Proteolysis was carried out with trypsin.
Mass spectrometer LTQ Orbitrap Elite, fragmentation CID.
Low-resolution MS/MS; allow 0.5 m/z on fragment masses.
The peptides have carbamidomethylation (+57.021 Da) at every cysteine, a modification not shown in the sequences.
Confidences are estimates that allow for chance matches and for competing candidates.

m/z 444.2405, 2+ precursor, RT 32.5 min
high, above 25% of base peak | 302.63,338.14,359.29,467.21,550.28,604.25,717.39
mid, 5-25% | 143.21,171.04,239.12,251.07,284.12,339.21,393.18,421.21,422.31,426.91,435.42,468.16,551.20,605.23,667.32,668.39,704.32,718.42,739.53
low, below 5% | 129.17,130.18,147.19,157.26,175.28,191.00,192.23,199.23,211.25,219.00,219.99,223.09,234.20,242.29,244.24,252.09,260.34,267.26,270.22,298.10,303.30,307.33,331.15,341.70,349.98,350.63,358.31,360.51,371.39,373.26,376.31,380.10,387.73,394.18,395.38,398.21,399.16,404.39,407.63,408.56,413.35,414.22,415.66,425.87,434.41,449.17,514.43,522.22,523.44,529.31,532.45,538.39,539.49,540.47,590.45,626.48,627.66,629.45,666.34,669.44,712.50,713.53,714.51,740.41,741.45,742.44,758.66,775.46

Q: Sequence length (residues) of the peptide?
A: Number of residues: 7.

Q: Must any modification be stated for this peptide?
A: No modifications to list.

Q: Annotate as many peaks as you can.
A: 338.14 (y2), 467.21 (y3), 604.25 (y4), 302.63 (y4^2), 717.39 (y5), 359.29 (y5^2), 415.66 (y6^2), 171.04 (b2), 284.12 (b3), 421.21 (b4), 550.28 (b5), 143.21 (a2), 393.18 (a4), 435.42 (precursor-18^2), 468.16 (y3+i), 551.20 (b5+i), 605.23 (y4+i), 718.42 (y5+i)

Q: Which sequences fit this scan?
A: GILHEYR 99%

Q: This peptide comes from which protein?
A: Threonine synthase (HNR31_002422, A0A7V9Z7T0), residues 6 to 12.

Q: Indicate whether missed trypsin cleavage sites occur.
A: No.